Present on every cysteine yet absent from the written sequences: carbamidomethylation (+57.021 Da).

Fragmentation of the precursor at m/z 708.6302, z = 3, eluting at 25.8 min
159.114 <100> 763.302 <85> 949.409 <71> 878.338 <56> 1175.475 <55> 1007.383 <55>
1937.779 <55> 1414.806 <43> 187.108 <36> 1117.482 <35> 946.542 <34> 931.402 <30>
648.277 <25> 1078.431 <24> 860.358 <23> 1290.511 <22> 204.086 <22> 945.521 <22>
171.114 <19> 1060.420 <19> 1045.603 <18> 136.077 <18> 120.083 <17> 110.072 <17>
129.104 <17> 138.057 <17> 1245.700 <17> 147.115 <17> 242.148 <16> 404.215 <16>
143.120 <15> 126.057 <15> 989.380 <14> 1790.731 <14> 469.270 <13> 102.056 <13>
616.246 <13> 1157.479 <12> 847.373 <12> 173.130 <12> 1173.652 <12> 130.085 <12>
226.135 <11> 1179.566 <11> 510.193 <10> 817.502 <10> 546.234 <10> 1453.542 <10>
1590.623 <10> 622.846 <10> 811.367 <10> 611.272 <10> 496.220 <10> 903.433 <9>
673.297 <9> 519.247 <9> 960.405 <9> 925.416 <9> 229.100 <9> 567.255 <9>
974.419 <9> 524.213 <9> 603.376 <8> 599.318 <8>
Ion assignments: 147.115 is y1 | 404.215 is y4 | 519.247 is y5 | 648.277 is y6 | 763.302 is y7 | 878.338 is y8 | 1007.383 is y9 | 1078.431 is y10 | 1175.475 is y11 | 1290.511 is y12 | 1453.542 is y13 | 1590.623 is y14 | 860.358 is y15++ | 1790.731 is y16 | 1937.779 is y17 | 187.108 is b2 | 949.409 is b8 | 1117.482 is b10 | 989.380 is b18++ | 129.104 is y1-H2O | 130.085 is y1-NH3 | 1060.420 is y10-H2O | 1157.479 is y11-H2O | 960.405 is y17-H2O++ | 931.402 is b8-H2O | 159.114 is a2 | 102.056 is imm E | 110.072 is imm H | 120.083 is imm F | 136.077 is imm Y
Best match: SVFAEHYDPAEDDEDEGAK (confidence 0.99)
Bonds covered: 15 of 18; Species: Ornithodoros moubata

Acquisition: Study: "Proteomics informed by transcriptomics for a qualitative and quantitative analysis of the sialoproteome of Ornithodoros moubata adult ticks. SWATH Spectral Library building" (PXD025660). The biological material was derived from Ornithodoros moubata. Experimental condition: material: saliva; time: adult, newly moulted, 4 months old; treatment: pilocarpine-stimulated salivation. Protease used: trypsin. The measurements were made on TripleTOF 6600.